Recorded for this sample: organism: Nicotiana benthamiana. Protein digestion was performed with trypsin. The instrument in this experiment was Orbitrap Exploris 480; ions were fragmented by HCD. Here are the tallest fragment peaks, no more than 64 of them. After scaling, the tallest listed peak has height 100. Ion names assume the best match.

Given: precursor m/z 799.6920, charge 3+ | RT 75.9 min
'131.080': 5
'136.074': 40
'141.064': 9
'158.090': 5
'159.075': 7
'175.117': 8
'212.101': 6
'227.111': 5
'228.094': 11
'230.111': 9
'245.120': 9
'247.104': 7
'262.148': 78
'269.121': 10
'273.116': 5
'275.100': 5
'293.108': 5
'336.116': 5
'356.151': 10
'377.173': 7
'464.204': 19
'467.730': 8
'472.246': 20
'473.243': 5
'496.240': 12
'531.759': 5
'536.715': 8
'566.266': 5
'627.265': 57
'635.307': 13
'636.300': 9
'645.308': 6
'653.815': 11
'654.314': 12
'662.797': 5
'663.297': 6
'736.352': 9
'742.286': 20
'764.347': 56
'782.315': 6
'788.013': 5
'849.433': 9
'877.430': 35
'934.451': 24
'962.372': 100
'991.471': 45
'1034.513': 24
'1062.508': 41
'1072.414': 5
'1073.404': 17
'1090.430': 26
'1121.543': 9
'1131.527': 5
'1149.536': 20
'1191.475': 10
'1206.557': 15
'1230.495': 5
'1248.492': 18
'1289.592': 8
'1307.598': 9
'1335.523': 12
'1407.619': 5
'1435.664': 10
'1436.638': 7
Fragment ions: 131.08: internal AS-CO | 136.07: imm Y | 141.06: internal AS-H2O | 158.09: y1-NH3 | 159.08: internal AS | 175.12: y1 | 212.10: internal TQ-H2O | 227.11: b2-NH3 | 230.11: internal TQ | 245.12: y2-NH3 | 262.15: y2 | 273.12: internal GGAS | 275.10: internal YE-H2O | 293.11: internal YE | 336.12: internal YGD | 377.17: y3 | 464.20: y4 | 467.73: b8++ | 472.25: b4 | 496.24: b9++ | 531.76: b10++ | 536.72: y9-H2O++ | 566.27: b11-H2O++ | 627.27: y5 | 635.31: b5 | 736.35: a6 | 742.29: y6 | 764.35: b6 | 849.43: a7 | 877.43: b7 | 934.45: b8 | 962.37: y8 | 991.47: b9 | 1034.51: a10 | 1062.51: b10 | 1072.41: y9-H2O | 1073.40: y9-NH3 | 1090.43: y9 | 1121.54: a11 | 1131.53: b11-H2O | 1149.54: b11 | 1191.48: y10 | 1206.56: b12 | 1230.50: y11-H2O | 1248.49: y11 | 1289.59: b13-H2O | 1307.60: b13 | 1335.52: y12 | 1435.66: b14
ID: SRLDYELGGASGTQYGDYSDSR
Match confidence: very high, 99%
PTMs: none
Formula: C100H149N29O40
Calculated mass: 2396.0517 Da
Bonds covered: 17 of 21
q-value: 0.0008
Residues whose order the peaks leave open: S1-D4, Y15-G16